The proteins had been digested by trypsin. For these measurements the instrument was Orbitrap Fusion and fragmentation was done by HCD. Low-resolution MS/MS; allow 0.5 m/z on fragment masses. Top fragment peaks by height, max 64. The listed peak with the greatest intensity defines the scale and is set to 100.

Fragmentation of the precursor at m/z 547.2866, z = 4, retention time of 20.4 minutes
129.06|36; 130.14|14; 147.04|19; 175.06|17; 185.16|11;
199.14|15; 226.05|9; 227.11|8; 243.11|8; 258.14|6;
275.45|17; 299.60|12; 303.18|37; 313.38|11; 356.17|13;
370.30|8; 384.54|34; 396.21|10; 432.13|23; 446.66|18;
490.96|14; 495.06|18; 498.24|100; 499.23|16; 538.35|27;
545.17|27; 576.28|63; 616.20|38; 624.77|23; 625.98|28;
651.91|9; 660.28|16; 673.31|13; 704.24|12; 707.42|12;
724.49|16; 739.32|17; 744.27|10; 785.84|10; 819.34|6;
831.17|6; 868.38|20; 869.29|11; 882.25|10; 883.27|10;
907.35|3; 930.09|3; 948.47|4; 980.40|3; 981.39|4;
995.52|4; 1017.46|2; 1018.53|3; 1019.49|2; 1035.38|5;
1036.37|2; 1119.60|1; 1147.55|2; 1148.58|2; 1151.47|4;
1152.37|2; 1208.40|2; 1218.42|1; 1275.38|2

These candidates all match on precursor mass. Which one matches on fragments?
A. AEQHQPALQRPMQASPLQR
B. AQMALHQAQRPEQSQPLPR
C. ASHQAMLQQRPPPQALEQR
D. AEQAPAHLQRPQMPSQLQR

C, namely ASHQAMLQQRPPPQALEQR.

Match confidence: 0.99
Assigned peaks: y1 (175.06); y2 (303.18); b7 2+ (370.30); b10 3+ (384.54); y3 (432.13); b5 (495.06); b9 2+ (498.24); y4 (545.17); b10 2+ (576.28); y5 (616.20); b11 2+ (624.77); b6 (625.98); y11 2+ (660.28); b12 2+ (673.31); y12 2+ (724.49); b7 (739.32); y6 (744.27); b14 2+ (785.84); y15 2+ (882.25); b9 (995.52); y9-NH3 (1018.53); y9 (1035.38); y9 13C (1036.37); b10 (1151.47); b10 13C (1152.37)